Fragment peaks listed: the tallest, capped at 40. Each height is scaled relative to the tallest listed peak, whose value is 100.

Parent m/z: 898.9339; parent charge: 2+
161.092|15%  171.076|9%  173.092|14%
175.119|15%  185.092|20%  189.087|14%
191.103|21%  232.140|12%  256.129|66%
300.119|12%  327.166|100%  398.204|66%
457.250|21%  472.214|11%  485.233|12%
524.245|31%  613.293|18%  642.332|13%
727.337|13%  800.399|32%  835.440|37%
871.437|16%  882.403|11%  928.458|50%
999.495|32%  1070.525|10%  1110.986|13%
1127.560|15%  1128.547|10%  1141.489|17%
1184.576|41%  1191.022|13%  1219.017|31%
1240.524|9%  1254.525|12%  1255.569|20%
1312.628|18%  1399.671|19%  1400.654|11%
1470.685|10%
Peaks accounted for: 175.119 (y1); 232.140 (y2); 457.250 (y5); 642.332 (y8); 800.399 (y10); 871.437 (y11); 928.458 (y12); 999.495 (y13); 1070.525 (y14); 1127.560 (y15); 1184.576 (y16); 1312.628 (y18); 1399.671 (y19); 185.092 (b2); 256.129 (b3); 327.166 (b4); 398.204 (b5); 485.233 (b6); 613.293 (b8); 727.337 (b10); 524.245 (b7-H2O)
Plausible peptides:
1) [Acetyl]-AAAAASGAGGAAGAGTGGAGPAGR (99%)
Mass error: -1.6 ppm
Intensity explained: 68%
Organism: Homo sapiens
Observed mass: 1795.853 Da
Residues whose order the peaks leave open: A1-A2, G7-A8, G15-T16, G17-A19, G20-A22

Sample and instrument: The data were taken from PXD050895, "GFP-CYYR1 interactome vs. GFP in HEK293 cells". The sample derives from Homo sapiens. Sample conditions: strain: HEK293; material: cell lysate; extract: GFP-Trap affinity pull-down. Proteins were proteolysed with trypsin. Instrument and fragmentation method: Q Exactive HF-X, HCD.